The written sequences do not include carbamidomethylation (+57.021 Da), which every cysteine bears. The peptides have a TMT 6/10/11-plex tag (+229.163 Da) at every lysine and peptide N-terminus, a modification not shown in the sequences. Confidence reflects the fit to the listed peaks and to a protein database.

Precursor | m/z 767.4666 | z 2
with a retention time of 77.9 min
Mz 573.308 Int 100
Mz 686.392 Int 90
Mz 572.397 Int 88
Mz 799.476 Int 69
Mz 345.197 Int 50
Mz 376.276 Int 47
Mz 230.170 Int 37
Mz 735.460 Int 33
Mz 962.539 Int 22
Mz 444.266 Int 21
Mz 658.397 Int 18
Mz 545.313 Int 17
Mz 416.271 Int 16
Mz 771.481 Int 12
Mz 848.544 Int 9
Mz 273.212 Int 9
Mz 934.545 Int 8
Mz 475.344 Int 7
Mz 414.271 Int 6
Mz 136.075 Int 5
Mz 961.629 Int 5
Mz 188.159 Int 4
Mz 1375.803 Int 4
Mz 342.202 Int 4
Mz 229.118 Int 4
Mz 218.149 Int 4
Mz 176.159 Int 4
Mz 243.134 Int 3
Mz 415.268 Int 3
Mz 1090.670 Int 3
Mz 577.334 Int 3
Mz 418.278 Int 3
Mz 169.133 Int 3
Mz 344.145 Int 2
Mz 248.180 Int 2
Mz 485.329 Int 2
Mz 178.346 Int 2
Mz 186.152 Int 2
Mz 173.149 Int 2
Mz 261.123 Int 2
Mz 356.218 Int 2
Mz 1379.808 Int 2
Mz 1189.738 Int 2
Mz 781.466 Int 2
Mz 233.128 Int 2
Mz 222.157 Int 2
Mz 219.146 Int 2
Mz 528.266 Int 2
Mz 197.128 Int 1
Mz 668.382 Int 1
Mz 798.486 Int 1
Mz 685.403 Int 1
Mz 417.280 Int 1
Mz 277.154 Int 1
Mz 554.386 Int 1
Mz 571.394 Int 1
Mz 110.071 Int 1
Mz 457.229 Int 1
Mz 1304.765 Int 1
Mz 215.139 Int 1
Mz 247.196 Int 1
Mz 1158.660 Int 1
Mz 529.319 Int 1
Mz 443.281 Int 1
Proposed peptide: DVELLYPVK (confidence 99%)
PTMs: only the fixed ones; Molecular formula: C67[13C]8H122N12[15N]2O19; Monoisotopic mass: 1532.9220 Da; Precursor mass error: -2.2 ppm; Intensity explained: 91%; Backbone bonds with an ion: 8 of 8; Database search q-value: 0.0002; Protein: Epoxide hydrolase 1 (EPHX1, P07099); Protein's organism: Homo sapiens; Neutral mass: 1532.919 Da; Stretches of unproven order: none
Ion assignments:
573.308,b_3
686.392,b_4
572.397,y_3
799.476,b_5
345.197,b_1
376.276,y_1
230.170,tag ion
735.460,y_4
962.539,b_6
444.266,b_2
658.397,a_4
545.313,a_3
416.271,a_2
771.481,a_5
848.544,y_5
934.545,a_6
475.344,y_2
136.075,Imm-Y
961.629,y_6
342.202,VEL internal
229.118,VE internal
243.134,EL internal
1090.670,y_7
169.133,PV-CO internal
261.123,YP internal
356.218,ELL internal
1189.738,y_8
781.466,b_5-H2O
233.128,YP-CO internal
197.128,PV internal
668.382,b_4-H2O
277.154,LY internal
554.386,y_3-H2O
215.139,EL-CO internal
1158.660,b_8

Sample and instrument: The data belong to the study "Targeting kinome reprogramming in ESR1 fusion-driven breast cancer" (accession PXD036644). The study's record names Homo sapiens and Mus musculus. Experimental condition: material: patient-derived xenograft tumor; clinical group: ER-positive breast cancer; fraction: 05. Proteins were digested with trypsin. Acquisition details: instrument LTQ Orbitrap, fragmentation HCD.